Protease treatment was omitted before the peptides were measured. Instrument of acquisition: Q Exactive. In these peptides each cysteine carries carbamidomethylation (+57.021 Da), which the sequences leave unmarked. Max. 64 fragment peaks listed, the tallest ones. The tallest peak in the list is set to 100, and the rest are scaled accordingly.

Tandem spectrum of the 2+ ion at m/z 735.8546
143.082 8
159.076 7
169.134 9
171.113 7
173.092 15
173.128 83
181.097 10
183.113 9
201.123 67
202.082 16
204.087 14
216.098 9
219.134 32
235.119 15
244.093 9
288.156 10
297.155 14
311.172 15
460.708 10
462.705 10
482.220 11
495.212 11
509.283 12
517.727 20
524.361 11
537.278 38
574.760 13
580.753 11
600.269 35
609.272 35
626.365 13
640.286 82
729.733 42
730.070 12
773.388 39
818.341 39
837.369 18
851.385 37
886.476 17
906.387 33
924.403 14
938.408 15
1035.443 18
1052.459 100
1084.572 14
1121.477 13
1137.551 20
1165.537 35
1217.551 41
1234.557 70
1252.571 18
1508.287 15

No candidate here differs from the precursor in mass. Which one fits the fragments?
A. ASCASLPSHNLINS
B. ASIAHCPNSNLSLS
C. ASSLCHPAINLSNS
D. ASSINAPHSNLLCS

B: ASIAHCPNSNLSLS. Count of matched b and y ions: 1 for A, 9 for B, 1 for C and 1 for D.

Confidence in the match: 0.99
Ion assignments: y2 at 219.13, y11^2 at 600.27, b2 at 159.08, b6 at 640.29, b8 at 851.39, b9 at 938.41, b10 at 1052.46, b11 at 1165.54, b12 at 1252.57, y2-H2O at 201.12, y3-H2O at 288.16, b9-H2O^2 at 460.71, b10-H2O^2 at 517.73, b11-NH3^2 at 574.76, b12-H2O at 1234.56, a11 at 1137.55, int. NS at 202.08, int. IAHC at 482.22